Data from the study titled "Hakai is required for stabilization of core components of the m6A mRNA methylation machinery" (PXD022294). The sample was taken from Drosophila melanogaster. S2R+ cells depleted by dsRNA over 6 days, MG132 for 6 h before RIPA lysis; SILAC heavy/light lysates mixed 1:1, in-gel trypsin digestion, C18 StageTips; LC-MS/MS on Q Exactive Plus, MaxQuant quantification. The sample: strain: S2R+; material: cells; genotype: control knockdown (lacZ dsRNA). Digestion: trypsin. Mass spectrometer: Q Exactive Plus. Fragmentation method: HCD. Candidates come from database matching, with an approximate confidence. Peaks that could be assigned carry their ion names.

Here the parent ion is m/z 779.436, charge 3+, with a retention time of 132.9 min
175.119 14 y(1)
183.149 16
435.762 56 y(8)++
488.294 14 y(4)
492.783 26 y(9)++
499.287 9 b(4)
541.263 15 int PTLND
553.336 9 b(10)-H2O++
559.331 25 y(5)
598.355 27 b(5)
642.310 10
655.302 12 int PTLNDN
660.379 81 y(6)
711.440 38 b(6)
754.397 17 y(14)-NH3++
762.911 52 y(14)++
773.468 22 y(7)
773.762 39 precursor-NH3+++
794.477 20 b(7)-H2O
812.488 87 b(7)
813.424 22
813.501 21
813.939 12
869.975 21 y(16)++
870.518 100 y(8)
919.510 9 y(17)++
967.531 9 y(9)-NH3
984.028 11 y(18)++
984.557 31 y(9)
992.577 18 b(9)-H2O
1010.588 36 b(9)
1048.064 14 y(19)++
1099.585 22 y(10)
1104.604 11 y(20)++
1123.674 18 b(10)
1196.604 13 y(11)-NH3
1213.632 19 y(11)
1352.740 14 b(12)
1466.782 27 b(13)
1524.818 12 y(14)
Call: KLQEVLTPTLNDNPITAANKR [99%]
Theoretical neutral mass: 2335.2860 Da
Share of listed intensity explained: 92%
From protein: Nucleoprotein TPR (Mgtor, A1Z8P9)
Taxon: Drosophila melanogaster
Order taken from the database: P8-T9, A18-K20